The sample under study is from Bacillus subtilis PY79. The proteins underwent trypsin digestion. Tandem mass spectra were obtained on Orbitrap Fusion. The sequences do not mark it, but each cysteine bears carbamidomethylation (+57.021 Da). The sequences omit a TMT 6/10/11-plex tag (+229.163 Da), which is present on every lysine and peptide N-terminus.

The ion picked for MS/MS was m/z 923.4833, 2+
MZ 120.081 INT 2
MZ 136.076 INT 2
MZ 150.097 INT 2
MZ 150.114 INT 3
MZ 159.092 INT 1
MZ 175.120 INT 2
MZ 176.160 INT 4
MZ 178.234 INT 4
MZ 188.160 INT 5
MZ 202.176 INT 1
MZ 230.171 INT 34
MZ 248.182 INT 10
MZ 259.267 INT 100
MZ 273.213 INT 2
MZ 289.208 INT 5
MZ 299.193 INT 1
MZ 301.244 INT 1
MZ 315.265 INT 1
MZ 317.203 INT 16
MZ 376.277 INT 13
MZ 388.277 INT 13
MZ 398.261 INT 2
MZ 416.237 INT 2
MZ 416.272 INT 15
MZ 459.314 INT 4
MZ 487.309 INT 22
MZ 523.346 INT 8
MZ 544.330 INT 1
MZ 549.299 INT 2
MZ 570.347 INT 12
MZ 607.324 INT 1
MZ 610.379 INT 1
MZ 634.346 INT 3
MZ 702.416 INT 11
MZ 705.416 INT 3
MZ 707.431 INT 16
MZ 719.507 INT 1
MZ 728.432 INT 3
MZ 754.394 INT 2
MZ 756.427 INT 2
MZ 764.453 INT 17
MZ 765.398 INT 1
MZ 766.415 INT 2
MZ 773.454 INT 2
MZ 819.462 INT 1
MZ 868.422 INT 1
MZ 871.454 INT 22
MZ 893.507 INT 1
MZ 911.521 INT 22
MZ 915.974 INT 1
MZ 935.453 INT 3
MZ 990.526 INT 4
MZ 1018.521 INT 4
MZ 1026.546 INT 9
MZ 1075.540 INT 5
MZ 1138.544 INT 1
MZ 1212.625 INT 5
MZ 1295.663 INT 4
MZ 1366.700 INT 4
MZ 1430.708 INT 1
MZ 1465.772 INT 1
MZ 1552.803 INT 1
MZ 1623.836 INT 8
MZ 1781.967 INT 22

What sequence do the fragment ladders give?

For the precursor at m/z 923.4833 in charge state 2+, the neutral mass is 1844.952 Da.

Reading the y ions from the C-terminus, with water plus a proton (19.018) as the start:
y1 376.277: +357.259 = K(+229.16)
y2 523.346: +147.069 = F
y3 610.379: +87.033 = S
y4 707.431: +97.052 = P
y5 764.453: +57.022 = G
y6 911.521: +147.068 = F
y7 1026.546: +115.025 = D
y8 1212.625: +186.079 = W
y10 1430.708: +218.083 = a gap, perhaps A + M(+15.99), or M + S
Step from the last y ion to MH+: 415.25 = a gap, perhaps W, or S + V, after taking off the terminal +229.16

Here is the b series, read from the N-terminus and starting from a proton (1.007):
b1 317.203: +316.196 = S with the terminal +229.16
b2 416.272: +99.069 = V
b3 487.309: +71.037 = A
b4 634.346: +147.037 = M(+15.99)
b6 935.453: +301.107 = a gap, perhaps D + W

Match = SVAM(ox)WDFGPSFK, mass (calc.) = 1844.954 Da.

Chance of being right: 99%
Explained peaks: 120.081 -> immonium F; 159.092 -> immonium W; 230.171 -> cleaved tag; 289.208 -> a1; 317.203 -> b1; 376.277 -> y1; 388.277 -> a2; 398.261 -> b2-H2O; 416.272 -> b2; 459.314 -> a3; 487.309 -> b3; 523.346 -> y2; 570.347 -> b4-CH4SO; 610.379 -> y3; 634.346 -> b4; 707.431 -> y4; 756.427 -> b5-CH4SO; 764.453 -> y5; 871.454 -> b6-CH4SO; 893.507 -> y6-H2O; 911.521 -> y6; 935.453 -> b6; 1018.521 -> b7-CH4SO; 1026.546 -> y7; 1075.540 -> b8-CH4SO; 1212.625 -> y8; 1295.663 -> y9-CH4SO; 1366.700 -> y10-CH4SO; 1430.708 -> y10; 1465.772 -> y11-CH4SO